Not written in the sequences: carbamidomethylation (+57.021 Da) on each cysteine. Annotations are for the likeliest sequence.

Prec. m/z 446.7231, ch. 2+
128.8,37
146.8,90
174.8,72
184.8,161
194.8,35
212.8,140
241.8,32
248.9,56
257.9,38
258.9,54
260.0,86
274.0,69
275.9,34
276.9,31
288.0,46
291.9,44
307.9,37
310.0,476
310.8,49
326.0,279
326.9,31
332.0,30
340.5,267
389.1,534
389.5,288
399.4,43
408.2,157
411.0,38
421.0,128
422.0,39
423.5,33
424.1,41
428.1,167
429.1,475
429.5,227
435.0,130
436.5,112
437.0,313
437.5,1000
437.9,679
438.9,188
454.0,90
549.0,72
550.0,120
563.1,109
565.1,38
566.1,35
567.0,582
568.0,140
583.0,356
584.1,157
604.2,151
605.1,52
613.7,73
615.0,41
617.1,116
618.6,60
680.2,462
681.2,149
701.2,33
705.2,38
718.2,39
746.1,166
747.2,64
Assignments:
- y(1) +K, 146.8
- y(2) +Y, 310.0
- y(4) +QE, 567.0
- y(5) +L, 680.2
- y(5)²⁺, 340.5
- y(6)²⁺ +P, 389.1
- b(2) +DP, 212.8
- b(3) +L, 326.0
- b(4) +Q, 454.0
- b(5) +E, 583.0
- b(6) +Y, 746.1
- y(1)-H2O, 128.8
- y(2)-H2O, 291.9
- y(3)-H2O, 421.0
- y(4)-H2O, 549.0
- y(4)-NH3, 550.0
- b(2)-H2O, 194.8
- b(3)-H2O, 307.9
- b(5)-H2O, 565.1
- a(2), 184.8
- precursor-H2O²⁺, 437.5
- y(4) M+1, 568.0
- b(5) M+1, 584.1
- y(5) M+1, 681.2
- b(6) M+1, 747.2
Top candidate: DPLQEYK [99%]
Monoisotopic mass: 891.4338 Da
Precursor error: -2.4 ppm
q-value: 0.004
Measured neutral mass: 891.432 Da
Order not fixed by the main ion series: none

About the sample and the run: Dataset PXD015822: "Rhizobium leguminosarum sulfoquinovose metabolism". Sample species: Rhizobium cf. leguminosarum. Experimental condition: material: whole cell lysate; treatment: sulfoquinovose. Protein digestion was performed with trypsin. Instrument used: LTQ Orbitrap Elite. Fragmentation used: CID. Fragments were measured at unit resolution, so match them within 0.5 m/z.